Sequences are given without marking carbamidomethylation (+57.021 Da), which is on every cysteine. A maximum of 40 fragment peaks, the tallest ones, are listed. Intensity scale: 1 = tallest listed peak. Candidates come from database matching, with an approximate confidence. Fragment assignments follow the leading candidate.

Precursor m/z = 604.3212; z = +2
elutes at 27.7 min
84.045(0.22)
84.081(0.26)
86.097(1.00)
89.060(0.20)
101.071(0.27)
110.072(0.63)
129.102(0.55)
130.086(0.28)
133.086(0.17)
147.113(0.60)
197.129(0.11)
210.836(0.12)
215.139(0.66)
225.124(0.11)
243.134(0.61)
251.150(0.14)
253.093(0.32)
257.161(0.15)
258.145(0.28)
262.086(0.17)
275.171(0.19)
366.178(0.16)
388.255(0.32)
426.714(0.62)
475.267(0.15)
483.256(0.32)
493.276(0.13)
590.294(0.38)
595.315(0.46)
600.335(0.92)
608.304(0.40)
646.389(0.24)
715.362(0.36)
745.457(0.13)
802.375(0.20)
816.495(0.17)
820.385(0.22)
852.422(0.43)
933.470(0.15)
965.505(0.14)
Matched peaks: immonium E-H2O 84.045, immonium K-NH3 84.081, immonium L/I 86.097, immonium Q 101.071, immonium H 110.072, y1-H2O 129.102, y1-NH3 130.086, y1 147.113, a2 215.139, b2-H2O 225.124, b2 243.134, int. LH 251.150, int. HD 253.093, y2-H2O 257.161, y2-NH3 258.145, y2 275.171, int. LHD 366.178, y3 388.255, y7++ 426.714, b4-H2O 475.267, y8++ 483.256, b4 493.276, b5-H2O 590.294, parent-H2O++ 595.315, y5 600.335, b5 608.304, y6 715.362, b7-H2O 802.375, b7 820.385, y7 852.422, b8 933.470, y8 965.505
Top hit: ELLHDPDLQK, 99%
Mods: none; Calculated monoisotopic mass: 1206.6245 Da; Error: +2.8 ppm; Intensity explained: 90%; Bond coverage: 7 of 9; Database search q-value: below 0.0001; Protein: NAD-reducing hydrogenase HoxS subunit beta (hoxH, P22320); Protein positions: 358-367; Residues the ladder does not order: E1-L2, P6-D7

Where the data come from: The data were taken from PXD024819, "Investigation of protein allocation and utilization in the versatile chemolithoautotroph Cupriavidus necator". Sample: Cupriavidus necator H16. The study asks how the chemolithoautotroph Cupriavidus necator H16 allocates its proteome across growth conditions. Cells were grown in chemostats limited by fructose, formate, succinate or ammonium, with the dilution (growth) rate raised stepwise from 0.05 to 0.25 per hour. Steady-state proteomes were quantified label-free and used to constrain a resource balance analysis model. Sample details: strain: H16 (DSM 428); genome: GCA_000009285.2; material: whole cells; setting: chemostat steady state; medium: minimal medium, ammonium limitation (fructose carbon source); dilution rate: 0.25 per hour. Digestion was done with trypsin. Which instrument and fragmentation? Q Exactive HF and HCD.